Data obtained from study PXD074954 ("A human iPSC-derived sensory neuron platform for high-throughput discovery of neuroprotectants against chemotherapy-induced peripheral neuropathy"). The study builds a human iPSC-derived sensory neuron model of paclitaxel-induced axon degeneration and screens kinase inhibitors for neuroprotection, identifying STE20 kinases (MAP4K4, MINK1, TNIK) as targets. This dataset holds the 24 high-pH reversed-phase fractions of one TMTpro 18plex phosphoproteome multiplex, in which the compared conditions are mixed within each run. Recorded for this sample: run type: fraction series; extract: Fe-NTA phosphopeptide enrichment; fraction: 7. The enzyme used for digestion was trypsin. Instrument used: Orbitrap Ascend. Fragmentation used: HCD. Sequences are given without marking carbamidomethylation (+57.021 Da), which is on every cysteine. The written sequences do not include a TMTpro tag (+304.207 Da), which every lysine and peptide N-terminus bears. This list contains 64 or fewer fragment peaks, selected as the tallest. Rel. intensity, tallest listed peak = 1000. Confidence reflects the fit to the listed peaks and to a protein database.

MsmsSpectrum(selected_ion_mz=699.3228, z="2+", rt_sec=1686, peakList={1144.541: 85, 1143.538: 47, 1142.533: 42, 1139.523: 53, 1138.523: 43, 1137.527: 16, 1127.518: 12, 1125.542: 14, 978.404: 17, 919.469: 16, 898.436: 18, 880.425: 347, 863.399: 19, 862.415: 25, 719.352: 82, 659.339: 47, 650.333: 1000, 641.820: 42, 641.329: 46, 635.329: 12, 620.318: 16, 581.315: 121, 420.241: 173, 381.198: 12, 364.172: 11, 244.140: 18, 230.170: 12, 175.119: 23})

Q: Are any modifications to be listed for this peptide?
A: Modified: yes (phosphorylation on S8).

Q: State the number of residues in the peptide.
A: It contains 9 residues.

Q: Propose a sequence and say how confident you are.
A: DPSDLSHS[Phospho]R (very high, 99%)

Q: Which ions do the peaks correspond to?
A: y1 175.119, y2-H3PO4 244.140, y3-H3PO4 381.198, b1 420.241, y5-H3PO4 581.315, p-H3PO4++ 650.333, b4 719.352, y8-H3PO4 880.425, b6 919.469, y8 978.404, b8-H3PO4 1125.542

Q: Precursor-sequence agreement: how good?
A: The error is +0.1 ppm, given a calculated m/z of 699.3227.

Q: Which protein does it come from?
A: Endonuclease/exonuclease/phosphatase family domain-containing protein 1 (EEPD1, Q7L9B9), residues 14 to 22.